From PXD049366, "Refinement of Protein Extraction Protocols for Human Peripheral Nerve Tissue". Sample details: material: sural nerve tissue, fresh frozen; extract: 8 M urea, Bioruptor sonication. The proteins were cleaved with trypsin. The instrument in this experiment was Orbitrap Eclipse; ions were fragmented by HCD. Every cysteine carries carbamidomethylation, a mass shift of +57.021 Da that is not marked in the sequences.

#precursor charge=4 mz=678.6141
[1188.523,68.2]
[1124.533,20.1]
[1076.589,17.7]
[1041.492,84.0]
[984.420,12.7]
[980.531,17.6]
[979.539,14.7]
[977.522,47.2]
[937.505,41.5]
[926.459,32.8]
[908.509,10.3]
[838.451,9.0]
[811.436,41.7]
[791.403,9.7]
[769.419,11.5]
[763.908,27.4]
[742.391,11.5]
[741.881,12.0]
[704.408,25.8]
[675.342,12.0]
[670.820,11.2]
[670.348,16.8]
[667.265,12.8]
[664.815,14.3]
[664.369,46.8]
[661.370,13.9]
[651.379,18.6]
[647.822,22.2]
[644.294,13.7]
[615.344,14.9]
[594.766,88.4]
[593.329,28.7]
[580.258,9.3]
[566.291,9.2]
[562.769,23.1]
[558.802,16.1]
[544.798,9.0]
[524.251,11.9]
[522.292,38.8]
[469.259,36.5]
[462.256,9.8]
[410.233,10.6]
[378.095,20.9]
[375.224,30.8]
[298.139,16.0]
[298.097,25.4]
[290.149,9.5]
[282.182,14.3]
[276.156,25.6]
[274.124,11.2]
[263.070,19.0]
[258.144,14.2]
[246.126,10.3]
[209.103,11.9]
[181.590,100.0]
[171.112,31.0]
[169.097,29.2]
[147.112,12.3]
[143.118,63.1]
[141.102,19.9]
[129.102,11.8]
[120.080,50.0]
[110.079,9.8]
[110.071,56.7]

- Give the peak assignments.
  imm(H): 110.071
imm(F): 120.080
y1-H2O: 129.102
y1: 147.112
y5-H2O^2+: 258.144
LPA internal: 282.182
b2: 298.097
PAE internal: 298.139
y3: 375.224
b7-H2O^2+: 410.233
y4: 462.256
y9^2+: 469.259
b10^2+: 558.802
b11^2+: 615.344
y6: 670.348
y14^2+: 741.881
b14^2+: 763.908
y7: 769.419
b8: 908.509
y9: 937.505
b9: 979.539

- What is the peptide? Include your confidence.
  HCLLVTLAAHLPAEFTPAVHASLDK
Reliability: confident